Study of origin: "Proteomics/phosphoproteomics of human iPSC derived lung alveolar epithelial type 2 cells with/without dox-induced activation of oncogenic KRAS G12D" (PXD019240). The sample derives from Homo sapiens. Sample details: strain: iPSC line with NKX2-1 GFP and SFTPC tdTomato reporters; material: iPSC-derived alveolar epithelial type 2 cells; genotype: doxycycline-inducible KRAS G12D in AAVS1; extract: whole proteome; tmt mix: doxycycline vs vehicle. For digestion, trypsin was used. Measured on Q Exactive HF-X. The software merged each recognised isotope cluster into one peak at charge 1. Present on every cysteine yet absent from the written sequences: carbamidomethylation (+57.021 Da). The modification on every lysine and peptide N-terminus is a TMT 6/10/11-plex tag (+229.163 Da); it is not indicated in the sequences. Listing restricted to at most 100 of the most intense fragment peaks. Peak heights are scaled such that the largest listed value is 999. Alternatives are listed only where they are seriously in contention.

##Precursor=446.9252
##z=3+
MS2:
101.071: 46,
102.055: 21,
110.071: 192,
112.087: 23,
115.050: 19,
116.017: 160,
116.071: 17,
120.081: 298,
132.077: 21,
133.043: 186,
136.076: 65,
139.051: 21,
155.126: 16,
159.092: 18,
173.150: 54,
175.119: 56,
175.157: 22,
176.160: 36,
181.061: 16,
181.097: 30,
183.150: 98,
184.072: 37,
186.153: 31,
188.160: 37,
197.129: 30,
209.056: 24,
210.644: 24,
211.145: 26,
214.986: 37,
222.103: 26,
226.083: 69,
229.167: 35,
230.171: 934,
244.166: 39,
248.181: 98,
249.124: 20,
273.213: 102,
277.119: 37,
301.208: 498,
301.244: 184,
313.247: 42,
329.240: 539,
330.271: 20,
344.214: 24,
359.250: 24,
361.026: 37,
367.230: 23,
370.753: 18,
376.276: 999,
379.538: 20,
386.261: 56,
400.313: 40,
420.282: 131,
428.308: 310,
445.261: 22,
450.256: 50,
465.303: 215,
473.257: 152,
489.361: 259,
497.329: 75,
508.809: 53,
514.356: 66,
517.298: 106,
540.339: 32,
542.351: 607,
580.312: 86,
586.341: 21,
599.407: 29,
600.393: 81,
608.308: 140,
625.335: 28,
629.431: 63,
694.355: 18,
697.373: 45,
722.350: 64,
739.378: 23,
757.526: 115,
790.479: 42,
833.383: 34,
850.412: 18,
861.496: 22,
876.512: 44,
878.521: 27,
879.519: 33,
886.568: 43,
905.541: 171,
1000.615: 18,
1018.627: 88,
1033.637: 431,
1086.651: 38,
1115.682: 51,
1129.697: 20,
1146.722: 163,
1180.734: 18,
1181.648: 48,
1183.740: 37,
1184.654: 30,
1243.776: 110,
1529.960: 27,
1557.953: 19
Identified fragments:
  376.276 y(1) +K
  489.361 y(2) +L
  301.208 b(1) +A
  608.308 b(3) +FC
  722.350 b(4) +N
  850.412 b(5) +Q
  359.250 y(1)-NH3
  599.407 y(3)-H2O
  600.393 y(3)-NH3
  833.383 b(5)-NH3
  273.213 a(1)
  420.282 a(2)
  580.312 a(3)
  694.355 a(4)
  101.071 imm. Q
  120.081 imm. F
  133.043 imm. C(cam)
  230.171 intact tag
Call: AFCNQLK, probability 0.95
Mods: only the fixed ones; Chemical formula: C54[13C]8H101N13[15N]2O15S; Theoretical neutral mass: 1337.7531 Da; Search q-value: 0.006; Protein match: Nucleolus and neural progenitor protein (NEPRO, Q6NW34); Protein positions: 314-320; Taxon: Homo sapiens; Residues the ladder does not order: F2-C3